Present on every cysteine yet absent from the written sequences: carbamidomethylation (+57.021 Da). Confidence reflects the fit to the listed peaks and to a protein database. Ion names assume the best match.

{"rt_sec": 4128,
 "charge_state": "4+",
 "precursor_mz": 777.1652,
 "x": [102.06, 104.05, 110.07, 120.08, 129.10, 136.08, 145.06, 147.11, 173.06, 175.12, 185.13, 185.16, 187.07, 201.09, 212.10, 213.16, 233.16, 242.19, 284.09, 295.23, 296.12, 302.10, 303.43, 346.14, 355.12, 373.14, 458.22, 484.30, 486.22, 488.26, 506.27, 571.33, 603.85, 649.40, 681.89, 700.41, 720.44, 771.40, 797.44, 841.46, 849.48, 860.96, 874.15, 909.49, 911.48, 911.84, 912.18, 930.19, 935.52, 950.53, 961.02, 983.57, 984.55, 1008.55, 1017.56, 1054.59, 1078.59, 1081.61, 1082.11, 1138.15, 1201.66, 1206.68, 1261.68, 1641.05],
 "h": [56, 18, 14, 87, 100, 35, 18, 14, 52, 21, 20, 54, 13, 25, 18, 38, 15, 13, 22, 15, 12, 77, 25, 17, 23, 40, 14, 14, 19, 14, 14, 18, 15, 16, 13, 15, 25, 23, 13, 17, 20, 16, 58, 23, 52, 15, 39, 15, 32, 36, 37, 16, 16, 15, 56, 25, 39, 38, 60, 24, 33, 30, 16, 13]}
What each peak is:
120.08 → imm(F)
302.10 → b3
1082.11 → y19^2 M+1
874.15 → y23^3
1017.56 → y18^2
102.06 → imm(E)
185.16 → internal LV-CO
911.48 → y16^2
173.06 → b2
373.14 → b4
1078.59 → y9
912.18 → y24^3 M+1
213.16 → internal LV
1081.61 → y19^2
961.02 → y17^2
950.53 → y8
935.52 → y25^3
1206.68 → y10
720.44 → y6
201.09 → internal EA
1138.15 → y20^2
355.12 → b4-H2O
284.09 → b3-H2O
175.12 → y1
185.13 → internal AL
849.48 → y7
486.22 → b5
104.05 → imm(M)
145.06 → a2
346.14 → internal VDM
860.96 → y15^2
649.40 → y5
911.84 → y24^3
1008.55 → y18-H2O^2
603.85 → y10^2
458.22 → a5
242.19 → internal LK
681.89 → y12^2
187.07 → internal GE
Suggested sequence: DGEALVDMLKLVTQTEGVKQTEATLLFR (prob. 0.99)
Formula: C136H229N35O45S
Calculated mass: 3104.6428 Da
Precursor mass error: -3.6 ppm
Explained intensity: 70%
Cleavages seen: 18 of 27
Observed mass: 3104.632 Da

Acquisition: The digest was prepared with trypsin. Instrument used: Q Exactive HF-X.